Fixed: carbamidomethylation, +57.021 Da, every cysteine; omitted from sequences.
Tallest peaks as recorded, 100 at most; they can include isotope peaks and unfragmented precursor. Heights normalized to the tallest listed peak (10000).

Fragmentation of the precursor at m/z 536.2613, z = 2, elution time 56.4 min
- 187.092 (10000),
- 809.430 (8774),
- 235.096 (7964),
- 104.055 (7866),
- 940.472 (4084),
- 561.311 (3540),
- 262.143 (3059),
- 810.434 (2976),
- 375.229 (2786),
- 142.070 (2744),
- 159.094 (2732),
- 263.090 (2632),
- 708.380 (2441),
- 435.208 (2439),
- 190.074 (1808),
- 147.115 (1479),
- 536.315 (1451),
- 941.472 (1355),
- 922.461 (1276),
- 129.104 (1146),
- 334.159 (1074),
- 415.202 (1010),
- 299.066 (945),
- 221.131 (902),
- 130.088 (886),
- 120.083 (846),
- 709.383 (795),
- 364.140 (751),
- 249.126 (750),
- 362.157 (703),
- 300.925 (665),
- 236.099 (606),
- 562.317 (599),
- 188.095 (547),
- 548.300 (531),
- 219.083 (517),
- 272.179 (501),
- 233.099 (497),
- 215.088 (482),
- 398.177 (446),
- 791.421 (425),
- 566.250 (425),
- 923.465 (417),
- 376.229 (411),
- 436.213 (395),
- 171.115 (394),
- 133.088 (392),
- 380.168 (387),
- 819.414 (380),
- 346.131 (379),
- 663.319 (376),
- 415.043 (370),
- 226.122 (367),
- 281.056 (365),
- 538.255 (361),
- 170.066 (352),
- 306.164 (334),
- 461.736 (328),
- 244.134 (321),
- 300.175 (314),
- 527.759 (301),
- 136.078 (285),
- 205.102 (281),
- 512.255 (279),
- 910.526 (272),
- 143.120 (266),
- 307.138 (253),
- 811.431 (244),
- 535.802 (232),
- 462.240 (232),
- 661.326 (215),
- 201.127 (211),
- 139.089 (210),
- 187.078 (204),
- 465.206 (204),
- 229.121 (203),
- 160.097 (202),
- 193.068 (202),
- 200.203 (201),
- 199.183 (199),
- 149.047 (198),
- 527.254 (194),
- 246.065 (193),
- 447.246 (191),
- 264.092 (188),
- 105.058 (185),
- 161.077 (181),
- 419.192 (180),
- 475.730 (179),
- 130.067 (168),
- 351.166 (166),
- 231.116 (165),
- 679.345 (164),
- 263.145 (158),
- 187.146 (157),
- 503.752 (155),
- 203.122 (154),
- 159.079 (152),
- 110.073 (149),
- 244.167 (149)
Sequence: MMTFWLDK
Reliability: very high
Next best: none
Mods: none | Precursor error: +14.1 ppm | Matched intensity: 72% | Bonds covered: 7 of 7 | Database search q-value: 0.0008
Annotation: [(147.115, "y1 +K"), (262.143, "y2 +D"), (375.229, "y3 +L"), (561.311, "y4 +W"), (708.380, "y5 +F"), (809.430, "y6 +T"), (940.472, "y7 +M"), (263.090, "b2 +MM"), (364.140, "b3 +T"), (129.104, "y1-H2O"), (130.088, "y1-NH3"), (244.134, "y2-H2O"), (791.421, "y6-H2O"), (922.461, "y7-H2O"), (461.736, "y7-H2O^2"), (346.131, "b3-H2O"), (235.096, "a2"), (527.254, "p-H2O^2"), (201.127, "internal LD-CO"), (205.102, "internal MT-CO"), (215.088, "internal MT-H2O"), (221.131, "internal TF-CO"), (229.121, "internal LD"), (231.116, "internal TF-H2O"), (233.099, "internal MT"), (249.126, "internal TF"), (272.179, "internal WL-CO"), (300.175, "internal WL"), (306.164, "internal FW-CO"), (334.159, "internal FW"), (362.157, "internal MTF-H2O"), (380.168, "internal MTF"), (415.202, "internal WLD"), (435.208, "internal TFW"), (447.246, "internal FWL"), (566.250, "internal MTFW"), (104.055, "imm(M)"), (120.083, "imm(F)"), (159.094, "imm(W)"), (105.058, "imm(M) isotope"), (160.097, "imm(W) isotope"), (236.099, "a2 isotope"), (263.145, "y2 isotope"), (264.092, "b2 isotope"), (376.229, "y3 isotope"), (436.213, "internal TFW isotope"), (462.240, "y7-H2O^2 isotope"), (562.317, "y4 isotope"), (709.383, "y5 isotope"), (810.434, "y6 isotope"), (811.431, "y6 2nd isotope"), (923.465, "y7-H2O isotope"), (941.472, "y7 isotope")]

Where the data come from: Recorded for this sample: material: bacterial cells; medium: meat simulation medium; time: exponential growth phase. Proteins were cut into peptides with trypsin. The measurements used Q Exactive HF-X as the mass spectrometer and HCD for fragmentation.